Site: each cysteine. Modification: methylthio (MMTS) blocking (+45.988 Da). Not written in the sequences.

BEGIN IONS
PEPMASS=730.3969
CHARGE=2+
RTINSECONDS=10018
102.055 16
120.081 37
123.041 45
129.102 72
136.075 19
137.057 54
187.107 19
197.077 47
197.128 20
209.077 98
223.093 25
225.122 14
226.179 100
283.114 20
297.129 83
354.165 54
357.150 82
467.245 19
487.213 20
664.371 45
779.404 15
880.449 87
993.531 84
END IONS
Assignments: {"880.449": "y7", "993.531": "y8", "354.165": "b3", "664.371": "y5", "197.128": "a2", "136.075": "imm. Y", "467.245": "b4", "102.055": "imm. E", "779.404": "y6", "225.122": "b2"}
Top candidate: [Gln->pyro-Glu]-QIEILTDLVNYR (probable)
Precursor error: +5.1 ppm; Protein: Imitation switch two complex protein 1 (ITC1, P53125); Protein positions: 1193-1204; Neutral mass: 1458.779 Da

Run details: Sample: Saccharomyces cerevisiae. The peptides result from digestion with trypsin. Recorded on Q Exactive.